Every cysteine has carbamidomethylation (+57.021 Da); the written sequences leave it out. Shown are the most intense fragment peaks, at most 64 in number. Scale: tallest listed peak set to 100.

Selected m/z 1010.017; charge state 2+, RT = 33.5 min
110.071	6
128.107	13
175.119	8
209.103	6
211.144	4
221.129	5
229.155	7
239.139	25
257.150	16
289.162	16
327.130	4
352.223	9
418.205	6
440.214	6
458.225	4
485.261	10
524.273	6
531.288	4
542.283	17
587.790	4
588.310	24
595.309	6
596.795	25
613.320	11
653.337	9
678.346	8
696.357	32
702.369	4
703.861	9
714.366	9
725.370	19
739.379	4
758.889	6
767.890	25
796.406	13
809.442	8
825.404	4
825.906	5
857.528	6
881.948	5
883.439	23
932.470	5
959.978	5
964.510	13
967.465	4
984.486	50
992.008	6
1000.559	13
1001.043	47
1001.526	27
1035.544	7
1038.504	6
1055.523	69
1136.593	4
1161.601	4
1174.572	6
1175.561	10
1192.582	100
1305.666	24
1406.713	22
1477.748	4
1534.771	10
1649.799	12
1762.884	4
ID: [Acetyl]-LTLDGATIHATSAHGLENR, probability 0.80
Measured neutral mass: 2018.019 Da
Fragment assignments:
1192.582,y11
1055.523,y10
984.486,y9
696.357,b7-H2O
767.890,y15^2
596.795,y11^2
239.139,b2-H2O
1305.666,y12
588.310,y5
883.439,y8
1406.713,y13
725.370,y6
542.283,b5
289.162,y2
257.150,b2
128.107,a1
964.510,b9
796.406,y7
1649.799,y16
613.320,b6
1175.561,y11-NH3
1534.771,y15
485.261,b4
703.861,y13^2
714.366,b7
653.337,y12^2
352.223,b3-H2O
175.119,y1
809.442,b8-H2O
229.155,a2
1035.544,b10
110.071,Imm-H
524.273,b5-H2O
758.889,y15-H2O^2
1174.572,y11-H2O
418.205,y3
595.309,b6-H2O
209.103,internal-HA
1038.504,y10-NH3
825.906,y16^2 13C
932.470,y18^2
881.948,y17^2
1136.593,b11
1762.884,y17
739.379,y14^2
825.404,y16^2
587.790,y11-H2O^2
531.288,y4
967.465,y9-NH3
1477.748,y14

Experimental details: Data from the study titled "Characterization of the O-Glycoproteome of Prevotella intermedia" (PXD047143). Sample origin: Prevotella intermedia ATCC 25611 = DSM 20706. Experimental condition: strain: ATCC 25611. Protein digestion was performed with trypsin. Run on Orbitrap Fusion Lumos.